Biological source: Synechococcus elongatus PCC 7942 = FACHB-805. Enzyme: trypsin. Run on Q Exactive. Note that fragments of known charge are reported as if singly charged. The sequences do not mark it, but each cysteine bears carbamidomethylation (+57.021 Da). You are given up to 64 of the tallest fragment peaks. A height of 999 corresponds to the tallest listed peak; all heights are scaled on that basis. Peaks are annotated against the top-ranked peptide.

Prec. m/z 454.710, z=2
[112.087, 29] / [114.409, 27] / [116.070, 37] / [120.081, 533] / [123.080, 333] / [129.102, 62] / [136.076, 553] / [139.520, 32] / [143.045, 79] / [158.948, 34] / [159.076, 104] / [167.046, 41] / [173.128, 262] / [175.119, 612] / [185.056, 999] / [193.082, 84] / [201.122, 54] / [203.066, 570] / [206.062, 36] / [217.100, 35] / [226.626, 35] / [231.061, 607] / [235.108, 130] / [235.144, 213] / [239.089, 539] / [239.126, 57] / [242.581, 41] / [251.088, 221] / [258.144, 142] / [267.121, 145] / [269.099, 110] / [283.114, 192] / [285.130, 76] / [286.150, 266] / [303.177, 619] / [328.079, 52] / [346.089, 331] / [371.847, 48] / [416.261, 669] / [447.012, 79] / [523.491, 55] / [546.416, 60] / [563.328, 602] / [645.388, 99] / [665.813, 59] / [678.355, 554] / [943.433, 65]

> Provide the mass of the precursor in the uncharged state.
907.405 Da, obtained as 2 × (m/z − 1.00728).

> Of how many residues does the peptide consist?
Its length is 7 residues.

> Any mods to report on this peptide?
No, none.

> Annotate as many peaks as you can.
112.087 -> imm. R-NH3; 120.081 -> imm. F; 175.119 -> y1; 203.066 -> a2; 231.061 -> b2; 286.150 -> y2-NH3; 303.177 -> y2; 328.079 -> b3-H2O; 346.089 -> b3; 416.261 -> y3; 563.328 -> y4; 678.355 -> y5

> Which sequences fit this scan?
DDDFIQR
Probability correct: 99%
Other candidates: none

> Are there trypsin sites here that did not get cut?
None were missed.

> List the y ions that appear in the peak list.
y1, y2, y3, y4 and y5.